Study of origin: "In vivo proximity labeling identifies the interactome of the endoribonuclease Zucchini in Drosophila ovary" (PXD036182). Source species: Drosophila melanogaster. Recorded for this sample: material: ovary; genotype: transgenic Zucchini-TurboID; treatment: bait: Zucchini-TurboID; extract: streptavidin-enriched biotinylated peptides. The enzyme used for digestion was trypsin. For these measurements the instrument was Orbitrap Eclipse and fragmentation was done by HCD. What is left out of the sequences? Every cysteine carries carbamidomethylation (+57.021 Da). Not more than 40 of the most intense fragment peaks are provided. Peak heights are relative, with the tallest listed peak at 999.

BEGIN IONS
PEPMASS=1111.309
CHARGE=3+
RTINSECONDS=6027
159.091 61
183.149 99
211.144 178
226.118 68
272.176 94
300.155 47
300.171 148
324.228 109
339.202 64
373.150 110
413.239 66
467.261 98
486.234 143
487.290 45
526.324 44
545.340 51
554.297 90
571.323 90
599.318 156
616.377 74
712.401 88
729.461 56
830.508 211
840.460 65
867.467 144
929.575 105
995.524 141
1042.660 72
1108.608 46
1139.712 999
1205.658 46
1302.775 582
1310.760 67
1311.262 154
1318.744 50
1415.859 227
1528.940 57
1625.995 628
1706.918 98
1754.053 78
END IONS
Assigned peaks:
imm(W) 159.091
internal PL-CO 183.149
internal PL 211.144
internal PQ 226.118
a2+ 272.176
internal ADL 300.155
b2+ 300.171
internal PLI 324.228
internal PQL 339.202
internal WAD 373.150
internal ADLL 413.239
internal PQLQ 467.261
b4+ 486.234
internal PLIY 487.290
y5+ 545.340
a5+ 571.323
b5+ 599.318
y6+ 616.377
b6+ 712.401
y7+ 729.461
y8+ 830.508
b8+ 840.460
y9+ 929.575
y10+ 1042.660
y11+ 1139.712
y12+ 1302.775
y25++ 1310.760
y25++ iso1 1311.262
y13+ 1415.859
y14+ 1528.940
y15+ 1625.995
b16+ 1706.918
y16+ 1754.053
ID: LWADLLGASANKPQLQPLIYPLVTIATGVIR
Estimated probability: 0.99
Other possibilities: -
Modified residues: none
Chemical formula: C156H255N39O41
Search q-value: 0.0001